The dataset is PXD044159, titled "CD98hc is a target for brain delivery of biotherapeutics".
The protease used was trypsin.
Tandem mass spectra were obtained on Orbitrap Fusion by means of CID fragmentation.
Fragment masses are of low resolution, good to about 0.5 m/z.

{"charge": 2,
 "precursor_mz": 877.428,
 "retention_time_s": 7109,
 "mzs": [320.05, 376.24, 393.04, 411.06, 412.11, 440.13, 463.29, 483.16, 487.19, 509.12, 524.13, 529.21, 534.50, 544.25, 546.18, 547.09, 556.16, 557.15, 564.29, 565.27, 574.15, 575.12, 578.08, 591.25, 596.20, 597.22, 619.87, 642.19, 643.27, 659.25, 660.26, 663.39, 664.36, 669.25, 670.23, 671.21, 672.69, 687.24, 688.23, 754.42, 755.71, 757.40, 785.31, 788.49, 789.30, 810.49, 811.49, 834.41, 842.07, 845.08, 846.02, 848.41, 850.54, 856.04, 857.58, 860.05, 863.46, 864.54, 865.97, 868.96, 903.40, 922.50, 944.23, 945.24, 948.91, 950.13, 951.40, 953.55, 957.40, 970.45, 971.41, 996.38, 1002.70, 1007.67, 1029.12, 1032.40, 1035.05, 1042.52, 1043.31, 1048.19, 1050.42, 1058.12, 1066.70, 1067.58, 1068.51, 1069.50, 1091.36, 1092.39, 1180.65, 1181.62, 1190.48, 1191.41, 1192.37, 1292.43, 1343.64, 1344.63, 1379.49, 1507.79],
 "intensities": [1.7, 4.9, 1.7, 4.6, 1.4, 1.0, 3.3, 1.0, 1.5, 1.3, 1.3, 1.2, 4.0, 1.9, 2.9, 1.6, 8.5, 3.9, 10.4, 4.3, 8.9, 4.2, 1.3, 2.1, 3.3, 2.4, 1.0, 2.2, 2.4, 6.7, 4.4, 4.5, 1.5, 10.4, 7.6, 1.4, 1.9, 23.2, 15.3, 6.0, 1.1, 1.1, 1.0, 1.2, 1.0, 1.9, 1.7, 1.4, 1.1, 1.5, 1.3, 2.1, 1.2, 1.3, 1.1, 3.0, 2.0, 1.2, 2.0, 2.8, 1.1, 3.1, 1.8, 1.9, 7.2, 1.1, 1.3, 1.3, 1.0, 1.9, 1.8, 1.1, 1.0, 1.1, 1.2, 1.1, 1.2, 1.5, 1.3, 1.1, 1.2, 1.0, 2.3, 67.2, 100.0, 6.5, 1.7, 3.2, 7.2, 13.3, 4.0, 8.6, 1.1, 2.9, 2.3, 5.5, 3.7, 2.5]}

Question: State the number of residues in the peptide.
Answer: Residue count: 12.

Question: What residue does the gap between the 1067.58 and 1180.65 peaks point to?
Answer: A gap of 113.07 fits leucine or isoleucine (L/I), residue mass 113.08.

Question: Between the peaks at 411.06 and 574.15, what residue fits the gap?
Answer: The gap amounts to 163.09; the matching residue is tyrosine (Y) at residue mass 163.06.

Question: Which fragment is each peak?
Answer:
- y1, 376.24
- b3, 411.06
- b3 M+1, 412.11
- y2, 463.29
- y7++, 534.50
- a4, 546.18
- b4-H2O, 556.16
- y3, 564.29
- y3 M+1, 565.27
- b4, 574.15
- b4 M+1, 575.12
- a5, 659.25
- y4, 663.39
- y4 M+1, 664.36
- b5-H2O, 669.25
- b5, 687.24
- y7, 1067.58
- y8, 1180.65
- b9, 1190.48
- y9, 1343.64

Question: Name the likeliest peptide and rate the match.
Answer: SC[Carbamidomethyl]YYLPC[Carbamidomethyl]FVTSK[TMT6plex]
Match probability: 0.99
Other candidates: n/a

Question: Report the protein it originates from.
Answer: Metalloproteinase inhibitor 3 (TIMP3, P35625), residues 149 to 160.

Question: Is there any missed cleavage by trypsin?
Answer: No missed cleavages.